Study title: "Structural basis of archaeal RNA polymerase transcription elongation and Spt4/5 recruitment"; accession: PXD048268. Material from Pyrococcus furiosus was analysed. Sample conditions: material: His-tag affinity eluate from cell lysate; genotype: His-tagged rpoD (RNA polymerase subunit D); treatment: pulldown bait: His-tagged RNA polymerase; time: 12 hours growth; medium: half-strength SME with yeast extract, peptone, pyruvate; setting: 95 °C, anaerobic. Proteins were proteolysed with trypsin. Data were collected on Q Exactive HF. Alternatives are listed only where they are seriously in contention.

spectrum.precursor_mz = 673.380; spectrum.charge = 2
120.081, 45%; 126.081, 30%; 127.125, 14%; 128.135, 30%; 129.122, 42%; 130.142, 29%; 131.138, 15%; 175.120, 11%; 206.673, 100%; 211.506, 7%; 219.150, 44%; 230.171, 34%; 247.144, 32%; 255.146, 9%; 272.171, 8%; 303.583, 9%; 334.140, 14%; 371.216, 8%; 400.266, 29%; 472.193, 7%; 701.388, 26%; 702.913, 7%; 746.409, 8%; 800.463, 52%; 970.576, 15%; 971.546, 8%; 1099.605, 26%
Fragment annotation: 175.120: y1; 272.171: y2; 400.266: y3; 701.388: y6; 800.463: y7; 970.576: y9; 1099.605: y10; 247.144: b2; 255.146: y2-NH3; 219.150: a2; 334.140: FEG internal; 120.081: immonium F
Candidate: VFEGIVVSDKPR
Match probability: 0.99
Lower-ranked matches: -
Modifications: none
Calculated mass: 1344.7402 Da
Backbone bonds with an ion: 7 of 11
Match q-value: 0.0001
Species: Pyrococcus furiosus
Measured neutral mass: 1344.745 Da
Stretches of unproven order: V1-F2, G4-I5, V7-D9